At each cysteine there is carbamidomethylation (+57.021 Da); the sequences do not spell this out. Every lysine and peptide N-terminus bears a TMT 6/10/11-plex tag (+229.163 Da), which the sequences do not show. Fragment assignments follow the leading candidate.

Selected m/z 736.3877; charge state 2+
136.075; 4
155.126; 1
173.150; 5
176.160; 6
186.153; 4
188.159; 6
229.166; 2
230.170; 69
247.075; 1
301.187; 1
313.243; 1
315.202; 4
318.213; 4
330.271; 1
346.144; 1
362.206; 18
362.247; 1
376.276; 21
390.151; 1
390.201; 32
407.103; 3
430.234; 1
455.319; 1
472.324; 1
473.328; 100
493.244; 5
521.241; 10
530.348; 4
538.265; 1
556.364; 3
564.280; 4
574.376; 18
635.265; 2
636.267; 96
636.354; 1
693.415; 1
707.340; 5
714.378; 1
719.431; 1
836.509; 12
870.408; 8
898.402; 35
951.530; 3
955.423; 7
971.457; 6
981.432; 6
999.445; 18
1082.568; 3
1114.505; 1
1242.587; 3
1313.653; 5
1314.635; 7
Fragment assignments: y1 at 376.276, y2 at 473.328, y3 at 574.376, y5 at 836.509, y6 at 951.530, y7 at 1082.568, b1 at 390.201, b2 at 521.241, b3 at 636.267, b5 at 898.402, b6 at 999.445, y2-H2O at 455.319, y3-H2O at 556.364, y4-H2O at 719.431, b6-H2O at 981.432, a1 at 362.206, a2 at 493.244, a5 at 870.408, a6 at 971.457, MD internal at 247.075, MDV internal at 346.144, immonium Y at 136.075, cleaved tag at 230.170
Best hit: CMDVYTPK
Confidence: 99%
Mods: only the fixed ones
Molecular formula: C59[13C]8H108N12[15N]2O18S2
Theoretical neutral mass: 1470.7617 Da
Bonds covered: 6 of 7
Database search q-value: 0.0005
Source protein: Casein kinase II subunit beta (CSNK2B, P67870)
Residues whose order the peaks leave open: V4-Y5

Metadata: Taxon: Homo sapiens. Sample conditions: material: lysate mix of HEK293, K-562, HepG2 cells and placenta; method: kinobeads pull-down, TMT labelled. Cleaved with trypsin.